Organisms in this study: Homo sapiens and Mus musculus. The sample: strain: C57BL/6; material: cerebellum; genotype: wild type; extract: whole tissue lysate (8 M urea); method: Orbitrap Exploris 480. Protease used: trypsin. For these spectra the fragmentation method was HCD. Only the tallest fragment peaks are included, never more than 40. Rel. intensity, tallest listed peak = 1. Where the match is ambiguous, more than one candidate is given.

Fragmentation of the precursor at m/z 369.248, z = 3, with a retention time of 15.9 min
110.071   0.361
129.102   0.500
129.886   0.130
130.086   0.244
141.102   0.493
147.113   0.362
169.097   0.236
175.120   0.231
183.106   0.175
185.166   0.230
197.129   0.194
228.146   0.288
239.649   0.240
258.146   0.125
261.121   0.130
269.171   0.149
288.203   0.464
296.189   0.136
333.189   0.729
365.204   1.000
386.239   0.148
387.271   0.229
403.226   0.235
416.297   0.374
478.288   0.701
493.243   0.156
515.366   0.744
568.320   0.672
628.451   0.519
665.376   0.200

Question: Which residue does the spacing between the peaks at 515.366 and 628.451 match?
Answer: Difference 113.085, in line with leucine or isoleucine (L/I) (residue mass 113.084).

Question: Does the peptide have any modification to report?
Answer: No.

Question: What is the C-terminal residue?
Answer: K (lysine).

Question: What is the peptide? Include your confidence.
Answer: ARHLLVLRK (prob. 99%)

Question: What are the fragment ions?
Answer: y1 +K (147.113), y3 +LR (416.297), y4 +V (515.366), y5 +L (628.451), b2 +AR (228.146), b3 +H (365.204), b3^2 (183.106), b4 +L (478.288), b4^2 (239.649), b5^2 +L (296.189), y1-H2O (129.102), y1-NH3 (130.086), imm. H (110.071)

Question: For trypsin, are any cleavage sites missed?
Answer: Missed sites: 2, after R2 and R8.

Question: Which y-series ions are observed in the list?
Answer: y1, y3, y4 and y5.

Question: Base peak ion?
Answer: m/z 365.204 is labelled b3, which refers to the first 3 residues (ARH), charge 1+.